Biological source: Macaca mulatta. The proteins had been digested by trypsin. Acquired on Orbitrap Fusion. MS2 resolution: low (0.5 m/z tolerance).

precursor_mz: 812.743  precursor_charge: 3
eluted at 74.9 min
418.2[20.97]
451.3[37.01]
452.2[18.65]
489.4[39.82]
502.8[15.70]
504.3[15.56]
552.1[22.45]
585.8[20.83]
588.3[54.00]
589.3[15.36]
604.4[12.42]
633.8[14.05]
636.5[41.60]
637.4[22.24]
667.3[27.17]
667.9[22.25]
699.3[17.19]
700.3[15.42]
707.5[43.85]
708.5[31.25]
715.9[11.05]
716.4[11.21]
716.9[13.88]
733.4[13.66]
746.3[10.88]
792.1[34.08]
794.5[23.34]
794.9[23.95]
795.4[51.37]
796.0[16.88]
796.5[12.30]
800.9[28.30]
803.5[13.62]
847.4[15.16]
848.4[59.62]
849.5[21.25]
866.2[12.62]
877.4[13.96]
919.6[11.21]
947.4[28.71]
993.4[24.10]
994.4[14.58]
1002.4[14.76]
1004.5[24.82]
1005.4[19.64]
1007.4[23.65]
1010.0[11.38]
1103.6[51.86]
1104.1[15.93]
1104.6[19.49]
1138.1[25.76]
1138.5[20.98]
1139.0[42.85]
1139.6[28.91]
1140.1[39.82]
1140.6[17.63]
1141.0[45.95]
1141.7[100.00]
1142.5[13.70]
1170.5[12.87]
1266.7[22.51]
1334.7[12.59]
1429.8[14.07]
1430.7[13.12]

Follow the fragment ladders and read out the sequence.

Precursor m/z 812.743, charge 3+, neutral mass 2435.207 Da.

y ions: C-terminus first, starting mass water plus a proton (19.018):
y1 451.3: +432.3 = K(+304.21)
y2 588.3: +137.0 = H
y3 716.4: +128.1 = Q
y4 847.4: +131.0 = M
y5 1007.4: +160.0 = C(+57.02)
y6 1170.5: +163.1 = Y
Last y ion to whole peptide (MH+): 1265.7 = a stretch of undetermined residues

With a proton (1.007) as the starting point, the b ladder from the N-terminus reads:
b ion 604.4: +603.4 = a gap that may be L/I + W, after taking off the terminal +304.21 (this step gives no order)
b ion 733.4: +129.0 = E
b ion 848.4: +115.0 = D
b ion 947.4: +99.0 = V
b ion 1004.5: +57.1 = G
b ion 1103.6: +99.1 = V
b ion 1266.7: +163.1 = Y
b ion 1429.8: +163.1 = Y

What the steps support is {603.4}EDVGVYYC[Carbamidomethyl]MQHK[TMTpro]; they leave the rest open.

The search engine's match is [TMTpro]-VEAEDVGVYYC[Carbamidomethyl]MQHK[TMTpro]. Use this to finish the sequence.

[TMTpro]-VEA accounts for the 603.4 gap (calc. 603.355).
Total: 2435.211 Da calculated, 2435.207 Da from the precursor.

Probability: 99%
Peaks accounted for:
ion	m/z
b5	848.4
y2	588.3
b8	1103.6
y1	451.3
b6	947.4
y7^2+	667.3
b7	1004.5
b14^2+	993.4
y10^2+	794.9
y5	1007.4
b9	1266.7
b5 iso1	849.5
y6^2+	585.8
b7 iso1	1005.4
y3-NH3	699.3
b7^2+	502.8
y5^2+	504.3
y2 iso1	589.3
y4	847.4
b10	1429.8
b9^2+	633.8
y8^2+	716.9
b4	733.4
b10 iso1	1430.7
y6	1170.5
b3	604.4
y3	716.4